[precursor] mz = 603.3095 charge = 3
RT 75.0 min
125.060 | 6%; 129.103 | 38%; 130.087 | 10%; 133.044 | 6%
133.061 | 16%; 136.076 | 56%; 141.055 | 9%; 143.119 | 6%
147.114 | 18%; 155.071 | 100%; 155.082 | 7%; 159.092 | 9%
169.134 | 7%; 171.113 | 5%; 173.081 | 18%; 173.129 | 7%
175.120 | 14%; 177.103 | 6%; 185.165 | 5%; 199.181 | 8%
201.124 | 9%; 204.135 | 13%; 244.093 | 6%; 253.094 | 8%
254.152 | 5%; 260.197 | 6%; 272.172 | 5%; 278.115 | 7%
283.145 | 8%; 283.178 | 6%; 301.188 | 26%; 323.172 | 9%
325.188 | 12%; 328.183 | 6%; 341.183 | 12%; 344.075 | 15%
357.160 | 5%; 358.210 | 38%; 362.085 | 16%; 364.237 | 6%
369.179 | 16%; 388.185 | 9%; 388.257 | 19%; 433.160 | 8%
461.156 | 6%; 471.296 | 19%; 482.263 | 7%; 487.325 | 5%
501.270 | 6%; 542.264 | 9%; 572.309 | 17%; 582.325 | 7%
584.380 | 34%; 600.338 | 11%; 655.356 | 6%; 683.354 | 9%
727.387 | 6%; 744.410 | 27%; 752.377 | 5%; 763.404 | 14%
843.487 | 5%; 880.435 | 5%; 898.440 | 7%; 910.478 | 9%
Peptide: LIHDGFSQFYEIGPGK, firm, 99%
PTMs: none | Molecular formula: C85H122N20O24 | Calculated monoisotopic mass: 1806.8941 Da | Precursor error: +7.0 ppm | Backbone bonds with an ion: 10 of 15 | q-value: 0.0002 | Source protein: Malonyl CoA-acyl carrier protein transacylase (fabD, Q1PYH4) | Residues: 267-282 | Order not fixed by the main ion series: L1-H3, D4-F6, S7-Q8
What each peak is: y(1)-H2O+ 129.103, y(1)-NH3+ 130.087, immonium Y 136.076, y(1)+ 147.114, a(2)+ 199.181, y(2)+ 204.135, y(3)-H2O+ 283.178, y(3)+ 301.188, int. IGPG 325.188, y(4)-NH3+ 341.183, y(4)+ 358.210, b(3)+ 364.237, y(5)+ 471.296, y(6)-H2O+ 582.325, y(6)+ 600.338, a(6)+ 655.356, b(6)+ 683.354, b(7)-H2O+ 752.377, y(7)+ 763.404, b(8)-H2O+ 880.435, b(8)+ 898.440, y(8)+ 910.478

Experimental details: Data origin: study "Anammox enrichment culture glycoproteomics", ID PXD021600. Species in the dataset: Candidatus Kuenenia stuttgartensis and Candidatus Brocadia sapporoensis. Protease for the digest: trypsin. The spectra come from Q Exactive, and fragmentation was by HCD.